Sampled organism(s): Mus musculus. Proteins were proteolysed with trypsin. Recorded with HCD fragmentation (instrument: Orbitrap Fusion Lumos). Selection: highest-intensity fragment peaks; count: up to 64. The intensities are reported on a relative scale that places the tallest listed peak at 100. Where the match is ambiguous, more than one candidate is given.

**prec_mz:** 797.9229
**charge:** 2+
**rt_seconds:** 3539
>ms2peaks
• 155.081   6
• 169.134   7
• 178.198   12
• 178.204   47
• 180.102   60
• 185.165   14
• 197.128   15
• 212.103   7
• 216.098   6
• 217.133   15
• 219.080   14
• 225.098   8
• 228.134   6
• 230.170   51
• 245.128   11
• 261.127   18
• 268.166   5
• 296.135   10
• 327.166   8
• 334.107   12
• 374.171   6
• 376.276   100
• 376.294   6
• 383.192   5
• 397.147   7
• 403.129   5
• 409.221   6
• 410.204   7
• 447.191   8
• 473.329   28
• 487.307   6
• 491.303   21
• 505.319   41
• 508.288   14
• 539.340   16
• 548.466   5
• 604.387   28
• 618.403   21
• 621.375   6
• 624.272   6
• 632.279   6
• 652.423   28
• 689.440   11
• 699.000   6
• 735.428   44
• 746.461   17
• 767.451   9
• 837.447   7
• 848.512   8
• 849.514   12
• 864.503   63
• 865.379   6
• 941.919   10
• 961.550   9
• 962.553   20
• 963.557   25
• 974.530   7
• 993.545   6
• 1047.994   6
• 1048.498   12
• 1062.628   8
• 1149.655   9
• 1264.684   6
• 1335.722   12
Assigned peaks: 376.28 (y1 +K(tmt)), 491.30 (y2 +D), 604.39 (y3 +L), 735.43 (y4 +M), 848.51 (y5 +I), 962.55 (y6 +N), 261.13 (b2 +IM(ox)), 447.19 (b4 +AD), 197.13 (b2-CH4SO), 268.17 (b3-CH4SO), 383.19 (b4-CH4SO), 334.11 (internal M(ox)AD), 230.17 (intact tag)
Possible peptides:
1) IM(ox)ADSVNIMLDK(tmt) | almost certain, 99%
Mods: oxidation on M2 and a TMT 6/10/11-plex tag on K12 | Molecular formula: C65[13C]4H120N15[15N]O22S2 | Calculated monoisotopic mass: 1593.8309 Da | Intensity explained: 33% | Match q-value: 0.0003 | Source protein: Cytochrome P450 4A14 (Cyp4a14, O35728) | Position in protein: 158-169 | Neutral mass: 1593.831 Da | Order not fixed by the main ion series: I1-M2, A3-D4, S5-V6